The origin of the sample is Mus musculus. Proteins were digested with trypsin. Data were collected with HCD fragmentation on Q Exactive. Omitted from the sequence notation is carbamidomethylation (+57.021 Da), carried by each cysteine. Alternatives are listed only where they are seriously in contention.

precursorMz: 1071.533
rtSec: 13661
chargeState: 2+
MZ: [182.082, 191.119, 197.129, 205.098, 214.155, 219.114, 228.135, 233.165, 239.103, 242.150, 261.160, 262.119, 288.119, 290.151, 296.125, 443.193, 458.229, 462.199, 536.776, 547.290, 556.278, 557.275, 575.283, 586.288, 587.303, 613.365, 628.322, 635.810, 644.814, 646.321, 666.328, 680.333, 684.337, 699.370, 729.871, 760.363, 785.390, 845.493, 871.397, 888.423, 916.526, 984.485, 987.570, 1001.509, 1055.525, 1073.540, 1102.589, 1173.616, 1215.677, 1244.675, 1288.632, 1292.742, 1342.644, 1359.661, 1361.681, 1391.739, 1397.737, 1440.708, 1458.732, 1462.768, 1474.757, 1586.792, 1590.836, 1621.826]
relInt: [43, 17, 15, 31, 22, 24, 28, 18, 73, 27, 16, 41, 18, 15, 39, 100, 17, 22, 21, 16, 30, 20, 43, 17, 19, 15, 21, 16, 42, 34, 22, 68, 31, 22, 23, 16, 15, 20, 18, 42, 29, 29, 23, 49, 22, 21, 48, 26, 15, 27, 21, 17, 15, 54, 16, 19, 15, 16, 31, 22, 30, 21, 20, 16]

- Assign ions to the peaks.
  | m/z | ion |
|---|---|
| 182.082 | y1 +Y |
| 239.103 | y2 +G |
| 296.125 | y3 +G |
| 443.193 | y4 +F |
| 556.278 | y5 +I |
| 684.337 | y6 +Q |
| 219.114 | b2 +AF |
| 290.151 | b3 +A |
| 462.199 | b5 +GD |
| 575.283 | b6 +I |
| 646.321 | b7 +A |
| 760.363 | b8 +N |
| 888.423 | b9 +Q |
| 1001.509 | b10 +L |
| 1288.632 | b13 +ATD |
| 1359.661 | b14 +A |
| 1458.732 | b15 +V |
| 1586.792 | b16 +Q |
| 557.275 | b6-H2O |
| 871.397 | b9-NH3 |
| 984.485 | b10-NH3 |
| 1055.525 | b11-NH3 |
| 1440.708 | b15-H2O |
| 191.119 | a2 |
| 547.290 | a6 |
| 205.098 | int. FG |
| 214.155 | int. QL-CO |
| 228.135 | int. VQ |
| 233.165 | int. IF-CO |
| 242.150 | int. QL |
| 261.160 | int. IF |
| 262.119 | int. FGG |
| 288.119 | int. ATD |

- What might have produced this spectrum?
  AFAGDIANQLATDAVQIFGGY
Confidence: almost certain